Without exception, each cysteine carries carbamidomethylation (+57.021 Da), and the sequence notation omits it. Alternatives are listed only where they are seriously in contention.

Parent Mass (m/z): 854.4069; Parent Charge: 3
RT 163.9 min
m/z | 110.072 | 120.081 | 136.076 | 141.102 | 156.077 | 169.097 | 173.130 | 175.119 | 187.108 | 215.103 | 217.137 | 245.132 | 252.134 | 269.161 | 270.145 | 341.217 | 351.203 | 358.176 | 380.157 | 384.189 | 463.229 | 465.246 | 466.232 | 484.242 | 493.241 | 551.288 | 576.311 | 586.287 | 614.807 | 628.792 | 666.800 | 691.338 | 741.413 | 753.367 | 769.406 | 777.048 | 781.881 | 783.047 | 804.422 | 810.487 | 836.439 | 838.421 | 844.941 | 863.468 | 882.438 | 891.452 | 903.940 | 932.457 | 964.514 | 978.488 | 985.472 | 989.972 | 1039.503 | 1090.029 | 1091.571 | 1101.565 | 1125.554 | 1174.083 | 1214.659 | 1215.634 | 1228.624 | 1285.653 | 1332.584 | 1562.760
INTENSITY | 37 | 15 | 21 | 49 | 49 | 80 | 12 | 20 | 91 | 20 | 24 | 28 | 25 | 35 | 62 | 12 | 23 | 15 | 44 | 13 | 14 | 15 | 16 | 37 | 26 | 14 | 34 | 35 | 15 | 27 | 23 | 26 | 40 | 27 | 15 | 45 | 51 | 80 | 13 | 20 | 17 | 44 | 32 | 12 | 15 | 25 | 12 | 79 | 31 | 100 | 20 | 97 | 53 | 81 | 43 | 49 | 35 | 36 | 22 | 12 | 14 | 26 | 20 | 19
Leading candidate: DVPATVDGMLGGYGHISSIDINSSR (probable)
Mods: none | Chemical formula: C108H173N31O39S | Monoisotopic mass: 2560.2228 Da | Cleavages seen: 20 of 24 | From protein: protein N-terminal methyltransferase (NTMT1, A0A8V1A6T4) | Position in protein: 51-75 | Order not shown by the fragments: D1-V2, G12-Y13, N22-S24
Ion assignments: y9 = 978.488 | y19++ = 989.972 | a2 = 187.108 | y21++ = 1090.029 | y23+++ = 783.047 | int PA = 169.097 | y18++ = 932.457 | int PAT = 270.145 | y20++ = 1039.503 | y15++ = 781.881 | int PA-CO = 141.102 | y16++ = 838.421 | y10 = 1091.571 | b5 = 484.242 | immonium H = 110.072 | y23++ = 1174.083 | y22++ = 1125.554 | y5 = 576.311 | int ML = 245.132 | y14++ = 753.367 | y6 = 691.338 | y12 = 1285.653 | y8 = 891.452 | int PAT-H2O = 252.134 | int ML-CO = 217.137 | immonium Y = 136.076 | b2 = 215.103 | y1 = 175.119 | y15 = 1562.760 | b5-H2O = 466.232 | y4 = 463.229 | y11 = 1228.624 | y7 = 804.422 | y17++ = 903.940

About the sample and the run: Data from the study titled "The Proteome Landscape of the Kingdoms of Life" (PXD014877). Recorded for this sample: organism: Gallus gallus; fraction: high-pH fraction 7. Digested with trypsin. Spectra were recorded on Q Exactive using HCD fragmentation.